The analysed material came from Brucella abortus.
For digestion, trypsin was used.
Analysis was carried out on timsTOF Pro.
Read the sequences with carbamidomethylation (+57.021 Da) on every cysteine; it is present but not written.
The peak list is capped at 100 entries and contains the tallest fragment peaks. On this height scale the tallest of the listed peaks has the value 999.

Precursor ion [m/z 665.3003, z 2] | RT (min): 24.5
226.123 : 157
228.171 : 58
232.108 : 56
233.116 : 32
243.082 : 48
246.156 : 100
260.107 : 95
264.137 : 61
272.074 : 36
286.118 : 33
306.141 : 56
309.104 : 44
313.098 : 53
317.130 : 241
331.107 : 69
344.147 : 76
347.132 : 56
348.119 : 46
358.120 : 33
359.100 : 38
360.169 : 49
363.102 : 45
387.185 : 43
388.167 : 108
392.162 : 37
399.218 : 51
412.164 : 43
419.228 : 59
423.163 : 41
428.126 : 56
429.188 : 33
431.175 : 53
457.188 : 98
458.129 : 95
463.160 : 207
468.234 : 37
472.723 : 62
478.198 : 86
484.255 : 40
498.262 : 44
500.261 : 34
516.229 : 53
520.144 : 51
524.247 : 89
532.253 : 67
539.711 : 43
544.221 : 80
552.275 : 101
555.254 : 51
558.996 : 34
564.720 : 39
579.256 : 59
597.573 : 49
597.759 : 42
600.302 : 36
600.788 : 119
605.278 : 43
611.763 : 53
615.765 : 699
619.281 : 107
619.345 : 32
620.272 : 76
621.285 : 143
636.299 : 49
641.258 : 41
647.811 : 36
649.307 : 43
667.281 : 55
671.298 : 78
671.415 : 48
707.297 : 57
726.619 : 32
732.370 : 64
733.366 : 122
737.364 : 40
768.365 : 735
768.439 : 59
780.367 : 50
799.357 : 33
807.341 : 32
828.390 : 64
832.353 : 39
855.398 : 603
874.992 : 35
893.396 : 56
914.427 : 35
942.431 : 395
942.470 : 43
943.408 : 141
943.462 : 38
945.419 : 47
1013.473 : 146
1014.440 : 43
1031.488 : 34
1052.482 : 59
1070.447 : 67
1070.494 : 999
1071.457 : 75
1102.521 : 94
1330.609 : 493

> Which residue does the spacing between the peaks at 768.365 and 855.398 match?
The match is serine (S): gap 87.033, residue mass 87.032.

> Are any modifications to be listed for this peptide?
Negative.

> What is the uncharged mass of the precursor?
First m/z − 1.00728, then × 2: 1328.586 Da.

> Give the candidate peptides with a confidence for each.
VCGASSPFYDAR (99%)

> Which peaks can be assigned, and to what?
246.156 y2+ +AR
524.247 y4+ +YD
768.365 y6+ +PF
855.398 y7+ +S
942.431 y8+ +S
1013.473 y9+ +A
1070.494 y10+ +G
615.765 y11++ +C
260.107 b2+ +VC
317.130 b3+ +G
388.167 b4+ +A
1052.482 y10-H2O+
457.188 b5-H2O+
544.221 b6-H2O+
232.108 a2+
360.169 a4+

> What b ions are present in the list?
b2, b3 and b4.

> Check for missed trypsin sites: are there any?
No site was missed.

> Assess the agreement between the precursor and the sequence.
The error is +3.1 ppm, given a calculated m/z of 665.2982.

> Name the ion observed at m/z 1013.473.
It is y9+ at m/z 1013.473: the last 9 residues (ASSPFYDAR), charge 1+.